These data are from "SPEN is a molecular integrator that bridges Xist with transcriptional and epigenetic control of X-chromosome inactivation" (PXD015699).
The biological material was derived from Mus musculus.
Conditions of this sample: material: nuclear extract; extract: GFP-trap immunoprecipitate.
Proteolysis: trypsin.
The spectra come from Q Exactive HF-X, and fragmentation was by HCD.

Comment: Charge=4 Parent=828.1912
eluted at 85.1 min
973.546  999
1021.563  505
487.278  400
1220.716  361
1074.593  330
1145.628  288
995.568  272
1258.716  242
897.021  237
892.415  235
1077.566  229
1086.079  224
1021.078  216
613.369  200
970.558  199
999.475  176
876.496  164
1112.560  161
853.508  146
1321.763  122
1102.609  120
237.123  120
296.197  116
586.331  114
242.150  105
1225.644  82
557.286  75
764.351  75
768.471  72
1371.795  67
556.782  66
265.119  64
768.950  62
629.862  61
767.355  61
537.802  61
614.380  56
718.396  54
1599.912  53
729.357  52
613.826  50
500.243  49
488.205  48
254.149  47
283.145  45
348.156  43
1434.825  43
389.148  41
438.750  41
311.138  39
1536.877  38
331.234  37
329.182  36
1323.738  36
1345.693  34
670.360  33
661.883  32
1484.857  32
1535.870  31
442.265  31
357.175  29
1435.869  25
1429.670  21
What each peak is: y5 at 613.369 | y8 at 995.568 | y10 at 1220.716 | y11 at 1321.763 | y15++ at 853.508 | y16++ at 897.021 | y17++ at 970.558 | y18++ at 1021.078 | y19++ at 1102.609 | b7 at 764.351 | b9 at 892.415 | internal AGL at 242.150 | internal VPV at 296.197 | internal DAGL at 357.175
ID: KQATYGDAGLTYTFSGLTLTPKPWVPVLER
Match confidence: good, 90%
Mods: none
Chemical formula: C154H237N37O44
Intensity explained: 30%
Backbone bonds with an ion: 11 of 29
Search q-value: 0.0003
Taxon: Mus musculus
Residues whose order the peaks leave open: K1-D7, A8-G9, L10-T11, G16-L19, P21-K22, P23-V25, P26-R30
Probable second peptide in the scan: LSIQDNNVDLILATPPFSRLEK, charge 3, m/z 828.46; its peaks: b4 at 442.265 | y7 at 876.496 | y8 at 973.546 | b9 at 999.475 | y9 at 1074.593 | b10 at 1112.560 | y10 at 1145.628 | b11 at 1225.644 | y11 at 1258.716 | y12 at 1371.795 | y14 at 1599.912